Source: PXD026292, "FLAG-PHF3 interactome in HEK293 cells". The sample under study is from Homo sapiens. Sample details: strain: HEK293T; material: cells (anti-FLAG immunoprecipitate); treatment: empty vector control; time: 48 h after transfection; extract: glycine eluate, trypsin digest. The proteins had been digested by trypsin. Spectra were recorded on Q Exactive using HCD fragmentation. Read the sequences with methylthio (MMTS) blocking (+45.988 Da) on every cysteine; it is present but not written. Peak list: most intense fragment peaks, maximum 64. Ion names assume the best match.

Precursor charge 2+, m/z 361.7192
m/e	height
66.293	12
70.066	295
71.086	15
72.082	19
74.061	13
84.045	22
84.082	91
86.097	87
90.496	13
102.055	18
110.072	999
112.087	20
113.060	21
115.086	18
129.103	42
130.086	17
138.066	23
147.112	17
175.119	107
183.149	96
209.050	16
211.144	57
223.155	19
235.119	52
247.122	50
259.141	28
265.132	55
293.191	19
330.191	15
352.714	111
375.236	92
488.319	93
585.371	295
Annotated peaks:
110.072  imm(H)
70.066  imm(P)
585.371  y6
352.714  p-H2O^2
488.319  y5
84.082  imm(K-NH3)
235.119  b2
129.103  y1-H2O
293.191  y6^2
72.082  imm(V)
147.112  y1
130.086  y1-NH3
Proposed sequence: HPGKGVK, probability 85% or other, probability 15%
Theoretical neutral mass: 721.4235 Da; Bonds covered: 3 of 6; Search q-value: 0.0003; Organism: Homo sapiens; Observed mass: 721.424 Da